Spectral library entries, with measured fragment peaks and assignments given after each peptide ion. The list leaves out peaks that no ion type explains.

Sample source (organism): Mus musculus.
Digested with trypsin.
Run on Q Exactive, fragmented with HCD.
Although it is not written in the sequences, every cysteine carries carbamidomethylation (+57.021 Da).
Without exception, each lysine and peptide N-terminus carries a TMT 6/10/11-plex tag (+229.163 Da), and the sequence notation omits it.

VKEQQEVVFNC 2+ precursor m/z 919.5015
120.081[204] [imm. F]
133.043[50] [imm. C(cam)]
179.049[130] [y1]
230.171[281] [cleaved tag]
262.119[56] [int(FN)]
276.065[97] [y2-NH3]
293.092[123] [y2]
301.244[32] [a1]
329.239[49] [b1]
423.134[30] [y3-NH3]
487.308[33] [int(KE)]
536.333[260] [b5 2+]
592.341[40] [b6-NH3 2+]
600.854[999] [b6 2+]
650.388[454] [b7 2+]
699.922[113] [b8 2+]
700.424[125] [b8 2+ iso1]
815.540[40] [b3]
943.604[30] [b4]
1200.701[67] [b6]
Match confidence: confident

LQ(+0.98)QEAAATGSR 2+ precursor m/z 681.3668
112.087[85] [imm. R-NH3]
158.093[179] [y1-NH3]
175.119[307] [y1]
230.171[999] [cleaved tag]
245.125[64] [y2-NH3]
302.147[95] [y3-NH3]
315.260[257] [a1]
343.255[271] [b1]
403.194[60] [y4-NH3]
420.221[60] [y4]
444.303[100] [a2]
472.298[302] [b2]
562.295[59] [y6]
600.357[175] [b3]
633.332[228] [y7]
672.360[81] [prec-H2O 2+]
672.859[89] [prec-NH3 2+]
701.403[77] [a4]
729.398[298] [b4]
762.378[59] [y8]
800.437[224] [b5]
871.474[232] [b6]
890.433[150] [y9]
942.510[132] [b7]
1019.477[169] [y10]
Match confidence: confident